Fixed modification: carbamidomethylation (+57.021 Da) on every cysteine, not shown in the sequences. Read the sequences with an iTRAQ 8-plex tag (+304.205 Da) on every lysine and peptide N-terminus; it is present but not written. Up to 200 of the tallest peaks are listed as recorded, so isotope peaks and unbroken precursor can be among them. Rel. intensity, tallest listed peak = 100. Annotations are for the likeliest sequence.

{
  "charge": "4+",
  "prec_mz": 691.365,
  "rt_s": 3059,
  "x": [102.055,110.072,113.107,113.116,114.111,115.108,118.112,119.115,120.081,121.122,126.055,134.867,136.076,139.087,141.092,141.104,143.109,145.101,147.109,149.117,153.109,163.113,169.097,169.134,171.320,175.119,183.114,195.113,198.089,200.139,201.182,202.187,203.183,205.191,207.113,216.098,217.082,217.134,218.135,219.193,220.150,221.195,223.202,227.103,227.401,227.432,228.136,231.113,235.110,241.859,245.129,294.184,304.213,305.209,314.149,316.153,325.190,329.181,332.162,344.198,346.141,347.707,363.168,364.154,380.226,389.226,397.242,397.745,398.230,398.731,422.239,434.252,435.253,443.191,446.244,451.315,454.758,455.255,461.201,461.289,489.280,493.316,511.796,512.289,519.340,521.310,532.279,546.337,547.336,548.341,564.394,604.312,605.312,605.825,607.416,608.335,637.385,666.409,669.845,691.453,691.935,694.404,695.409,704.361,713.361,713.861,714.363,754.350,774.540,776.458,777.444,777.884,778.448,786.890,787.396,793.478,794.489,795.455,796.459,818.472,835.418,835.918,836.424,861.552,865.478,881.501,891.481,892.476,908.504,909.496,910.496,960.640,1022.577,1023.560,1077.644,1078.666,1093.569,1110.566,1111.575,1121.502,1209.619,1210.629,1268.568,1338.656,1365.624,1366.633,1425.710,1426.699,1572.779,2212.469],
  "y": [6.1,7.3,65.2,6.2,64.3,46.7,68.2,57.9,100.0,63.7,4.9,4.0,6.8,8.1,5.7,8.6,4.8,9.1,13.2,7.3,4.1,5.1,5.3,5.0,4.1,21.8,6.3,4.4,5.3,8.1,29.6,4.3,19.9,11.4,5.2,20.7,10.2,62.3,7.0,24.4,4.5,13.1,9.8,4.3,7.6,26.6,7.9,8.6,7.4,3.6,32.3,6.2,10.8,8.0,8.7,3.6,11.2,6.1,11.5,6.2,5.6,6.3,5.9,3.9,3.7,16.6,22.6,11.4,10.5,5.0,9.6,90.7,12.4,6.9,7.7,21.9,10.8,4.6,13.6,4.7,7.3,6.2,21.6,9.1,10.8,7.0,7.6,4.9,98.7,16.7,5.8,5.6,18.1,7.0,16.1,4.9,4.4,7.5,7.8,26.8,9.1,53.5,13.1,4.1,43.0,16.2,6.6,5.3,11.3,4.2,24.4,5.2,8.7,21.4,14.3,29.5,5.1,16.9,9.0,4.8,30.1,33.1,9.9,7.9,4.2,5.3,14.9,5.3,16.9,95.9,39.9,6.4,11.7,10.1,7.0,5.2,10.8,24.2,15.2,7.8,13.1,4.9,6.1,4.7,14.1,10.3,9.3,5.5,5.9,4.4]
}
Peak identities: 175.119 y1 +R, 607.416 y2 +K, 304.213 y2(2+), 793.478 y4 +GE, 397.242 y4(2+), 908.504 y5 +D, 454.758 y5(2+), 1110.566 y7 +SD, 1209.619 y8 +V, 605.312 y8(2+), 1338.656 y9 +E, 669.845 y9(2+), 1425.710 y10 +S, 713.361 y10(2+), 1572.779 y11 +F, 786.890 y11(2+), 835.418 y12(2+) +P, 434.252 b1 +E, 547.336 b2 +I, 694.404 b3 +F, 795.455 b4 +T, 909.496 b5 +N, 1022.577 b6 +L, 776.458 y4-NH3, 446.244 y5-NH3(2+), 704.361 y10-H2O(2+), 777.884 y11-H2O(2+), 777.444 b4-H2O, 891.481 b5-H2O, 519.340 a2, 666.409 a3, 881.501 a5, 169.097 internal-AP, 198.089 internal-TN-H2O, 216.098 internal-TN, 217.082 internal-SE, 217.134 internal-PF-CO, 245.129 internal-PF, 314.149 internal-PFS-H2O, 329.181 internal-TNL, 332.162 internal-PFS, 461.201 internal-PFSE, 102.055 imm(E), 305.209 intact tag, 113.107 tag reporter, 113.116 tag reporter, 114.111 tag reporter, 115.108 tag reporter, 118.112 tag reporter, 119.115 tag reporter, 121.122 tag reporter, 218.135 internal-PF-CO M+1, 397.745 y4(2+) M+1, 435.253 b1 M+1, 455.255 y5(2+) M+1, 548.341 b2 M+1, 695.409 b3 M+1, 713.861 y10(2+) M+1, 714.363 y10(2+) M+2, 778.448 b4-H2O M+1, 787.396 y11(2+) M+1, 796.459 b4 M+1, 835.918 y12(2+) M+1, 836.424 y12(2+) M+2, 910.496 b5 M+1, 1111.575 y7 M+1, 1210.629 y8 M+1
Shortlist:
1) EIFTNLAPFSEVSDDGEKR	very high, 99%
Mods: only the fixed ones | Elemental formula: C108[13C]14H192N30[15N]2O40 | Bonds covered: 16 of 18 | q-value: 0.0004 | Order not shown by the fragments: S13-D14, G16-E17

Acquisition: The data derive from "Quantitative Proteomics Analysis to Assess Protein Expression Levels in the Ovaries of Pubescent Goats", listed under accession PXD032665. Species: Capra hircus. The sample: strain: Anhui white goat; material: ovary; itraq mix: prepubertal and pubertal ovaries. Peptides were produced with trypsin as the protease. Data acquired on Q Exactive HF.